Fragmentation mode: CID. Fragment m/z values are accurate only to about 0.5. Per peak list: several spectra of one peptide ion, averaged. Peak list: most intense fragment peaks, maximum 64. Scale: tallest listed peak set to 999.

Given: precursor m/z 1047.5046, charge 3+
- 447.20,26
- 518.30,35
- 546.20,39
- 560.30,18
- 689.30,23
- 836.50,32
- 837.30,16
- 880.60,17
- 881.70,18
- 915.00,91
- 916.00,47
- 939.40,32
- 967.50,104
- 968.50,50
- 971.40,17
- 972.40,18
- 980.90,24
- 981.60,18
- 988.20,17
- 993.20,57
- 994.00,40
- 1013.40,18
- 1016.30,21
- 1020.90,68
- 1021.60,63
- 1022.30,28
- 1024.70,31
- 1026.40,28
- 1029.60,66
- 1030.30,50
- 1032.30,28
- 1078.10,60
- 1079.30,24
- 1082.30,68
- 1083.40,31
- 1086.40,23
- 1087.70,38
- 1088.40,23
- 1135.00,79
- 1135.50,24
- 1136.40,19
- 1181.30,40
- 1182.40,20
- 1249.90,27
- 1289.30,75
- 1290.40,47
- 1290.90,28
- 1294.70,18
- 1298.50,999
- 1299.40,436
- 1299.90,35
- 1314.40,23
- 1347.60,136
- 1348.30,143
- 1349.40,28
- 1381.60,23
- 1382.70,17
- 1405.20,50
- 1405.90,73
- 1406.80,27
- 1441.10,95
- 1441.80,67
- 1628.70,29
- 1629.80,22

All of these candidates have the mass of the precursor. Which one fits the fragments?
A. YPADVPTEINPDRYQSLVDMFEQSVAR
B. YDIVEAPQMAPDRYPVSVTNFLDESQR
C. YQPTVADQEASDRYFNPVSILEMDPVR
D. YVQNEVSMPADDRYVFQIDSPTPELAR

Candidate A, YPADVPTEINPDRYQSLVDMFEQSVAR. Matched b and y fragment ions: 25 for A, 2 for B, 2 for C and 4 for D.

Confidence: 0.99
What each peak is:
b4	447.20
b5	546.20
y5	560.30
y6	689.30
y7	836.50
y15 2+ or b16-H2O 2+	915.00
y8	967.50
y8 iso1	968.50
y18 2+	1078.10
b19 2+	1087.70
b22 2+	1290.90
y22 2+	1298.50
y23 2+	1347.60
y12	1381.60
y12 iso1	1382.70
y24 2+	1405.20
y25 2+	1441.10